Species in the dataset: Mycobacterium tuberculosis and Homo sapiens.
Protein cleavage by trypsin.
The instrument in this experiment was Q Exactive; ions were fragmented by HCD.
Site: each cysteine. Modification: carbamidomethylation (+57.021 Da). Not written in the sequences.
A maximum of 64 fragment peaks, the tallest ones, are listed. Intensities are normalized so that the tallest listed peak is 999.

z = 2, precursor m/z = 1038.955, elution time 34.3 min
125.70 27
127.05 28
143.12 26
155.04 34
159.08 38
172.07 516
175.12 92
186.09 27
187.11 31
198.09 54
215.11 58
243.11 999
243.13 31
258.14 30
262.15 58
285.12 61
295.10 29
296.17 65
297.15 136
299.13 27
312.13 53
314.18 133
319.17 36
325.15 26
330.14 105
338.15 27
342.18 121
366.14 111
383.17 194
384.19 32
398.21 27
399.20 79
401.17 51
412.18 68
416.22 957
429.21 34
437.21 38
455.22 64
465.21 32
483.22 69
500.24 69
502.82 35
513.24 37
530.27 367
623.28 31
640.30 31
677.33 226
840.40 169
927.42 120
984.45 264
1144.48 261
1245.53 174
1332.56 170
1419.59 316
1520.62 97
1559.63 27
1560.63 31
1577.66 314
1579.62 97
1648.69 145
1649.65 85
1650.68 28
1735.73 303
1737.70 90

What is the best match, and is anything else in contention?
* GNAVSAGTSSTCGSYFNPGSR, probability 99%

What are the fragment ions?
155.04 [b2-17]; 159.08 [int(SA)]; 172.07 [b2]; 175.12 [y1]; 186.09 [int(NA)]; 187.11 [int(VS)]; 215.11 [a3]; 243.11 [b3]; 258.14 [int(AVS)]; 262.15 [y2]; 314.18 [a4]; 319.17 [y3]; 325.15 [b4-17]; 342.18 [b4]; 398.21 [y4-18]; 399.20 [y4-17]; 412.18 [b5-17]; 416.22 [y4]; 429.21 [b5]; 483.22 [b6-17]; 500.24 [b6]; 513.24 [y5-17]; 530.27 [y5]; 640.30 [b8-18]; 677.33 [y6]; 840.40 [y7]; 984.45 [y9]; 1144.48 [y10]; 1245.53 [y11]; 1332.56 [y12]; 1419.59 [y13]; 1560.63 [y15-17]; 1577.66 [y15]; 1648.69 [y16]; 1735.73 [y17]

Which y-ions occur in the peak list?
y1, y2, y3, y4, y5, y6, y7, y9, y10, y11, y12, y13, y15, y16 and y17.

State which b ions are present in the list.
b2, b3, b4, b5 and b6.